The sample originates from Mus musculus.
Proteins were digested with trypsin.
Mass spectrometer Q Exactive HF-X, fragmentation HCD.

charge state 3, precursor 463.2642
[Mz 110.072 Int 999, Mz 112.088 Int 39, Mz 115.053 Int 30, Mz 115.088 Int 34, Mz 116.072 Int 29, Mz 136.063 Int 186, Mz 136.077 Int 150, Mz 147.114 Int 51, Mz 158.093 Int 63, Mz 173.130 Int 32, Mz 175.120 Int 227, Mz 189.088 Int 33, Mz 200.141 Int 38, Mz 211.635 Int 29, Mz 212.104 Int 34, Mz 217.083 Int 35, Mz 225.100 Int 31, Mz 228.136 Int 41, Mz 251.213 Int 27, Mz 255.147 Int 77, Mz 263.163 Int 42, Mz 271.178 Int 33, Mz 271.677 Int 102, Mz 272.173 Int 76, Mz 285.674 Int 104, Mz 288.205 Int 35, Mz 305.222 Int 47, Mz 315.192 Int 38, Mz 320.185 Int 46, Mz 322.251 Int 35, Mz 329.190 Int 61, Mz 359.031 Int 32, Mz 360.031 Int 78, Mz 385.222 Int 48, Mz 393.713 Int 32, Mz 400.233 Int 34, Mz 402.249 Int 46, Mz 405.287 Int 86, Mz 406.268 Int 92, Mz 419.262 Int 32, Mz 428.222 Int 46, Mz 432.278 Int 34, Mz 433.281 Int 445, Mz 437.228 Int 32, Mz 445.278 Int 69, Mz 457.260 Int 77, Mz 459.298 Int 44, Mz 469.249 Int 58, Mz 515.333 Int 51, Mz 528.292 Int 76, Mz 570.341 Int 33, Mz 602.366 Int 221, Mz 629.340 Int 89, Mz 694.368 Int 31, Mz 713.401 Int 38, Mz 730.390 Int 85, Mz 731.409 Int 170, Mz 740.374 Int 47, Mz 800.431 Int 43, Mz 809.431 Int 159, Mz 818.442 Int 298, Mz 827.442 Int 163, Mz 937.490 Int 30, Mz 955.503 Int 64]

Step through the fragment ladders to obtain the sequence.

Neutral precursor mass: 1386.771 Da, from m/z 463.2642 at charge 3+.

From a start of water plus a proton (19.018), the y ions read from the C-terminal end:
y1 175.120: +156.102 = R
y2 288.205: +113.085 = L/I
y3 402.249: +114.044 = N
y4 515.333: +113.084 = L/I
y5 602.366: +87.033 = S
y6 731.409: +129.043 = E
y7 818.442: +87.033 = S
y8 955.503: +137.061 = H
Going from the last y ion to the whole peptide (MH+): 432.28 = Q with the terminal +304.21

The peptide [TMTpro]-QHSESLNIR is the match, with a theoretical mass of 1386.754 Da. The masses do not tell L from I, so that choice is not read from the ladders.

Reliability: 99%
Fragment matches:
ion	m/z
imm(H)	110.07
imm(R-NH3)	112.09
y1-NH3	158.09
y1	175.12
int SE-CO	189.09
int LN-CO	200.14
int SE	217.08
int HS	225.10
int LN	228.14
y2-NH3	271.18
b2++	285.67
y2	288.21
b3-H2O++	320.19
b3++	329.19
y3-NH3	385.22
b4++	393.71
y3	402.25
b5-H2O++	428.22
b5++	437.23
precursor-H2O+++	457.26
y8-H2O++	469.25
y4	515.33
b2	570.34
y5	602.37
y6-H2O	713.40
y6	731.41
y7-H2O	800.43
y7	818.44
y8-H2O	937.49
y8	955.50